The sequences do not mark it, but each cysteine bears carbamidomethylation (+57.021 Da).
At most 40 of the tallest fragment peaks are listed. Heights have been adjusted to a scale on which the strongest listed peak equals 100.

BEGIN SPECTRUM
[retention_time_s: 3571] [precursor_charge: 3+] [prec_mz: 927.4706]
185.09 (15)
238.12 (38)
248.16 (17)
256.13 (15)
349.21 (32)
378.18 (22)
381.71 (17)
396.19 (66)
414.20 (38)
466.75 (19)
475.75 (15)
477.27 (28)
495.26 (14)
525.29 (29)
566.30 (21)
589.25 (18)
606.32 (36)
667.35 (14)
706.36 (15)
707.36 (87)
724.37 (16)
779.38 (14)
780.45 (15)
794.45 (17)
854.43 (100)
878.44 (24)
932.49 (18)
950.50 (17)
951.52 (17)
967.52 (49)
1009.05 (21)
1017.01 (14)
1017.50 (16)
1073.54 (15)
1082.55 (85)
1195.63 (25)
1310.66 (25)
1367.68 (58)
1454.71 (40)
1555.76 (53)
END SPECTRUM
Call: GTPSAPAAATLSTVTSGDLDLFTEQTTK, probability 0.99
Molecular formula: C119H194N30O46
Mass error: +4.9 ppm
Bonds covered: 17 of 27
Neutral mass: 2779.390 Da
Residues whose order the peaks leave open: G1-P3, S4-A5, P6-A9, T10-S12, T13-V14, T27-K28
Interpreted peaks:
mz,ion
248.16,y2
349.21,y3
477.27,y4
606.32,y5
707.36,y6
854.43,y7
967.52,y8
1082.55,y9
1195.63,y10
1310.66,y11
1367.68,y12
1454.71,y13
1555.76,y14
878.44,y16^2+
256.13,b3
414.20,b5
724.37,b9
950.50,y8-17
238.12,b3-18
396.19,b5-18
706.36,b9-18
185.09,int PS
495.26,int PSAPAA

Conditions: Biological source: Homo sapiens. Frag. method: HCD.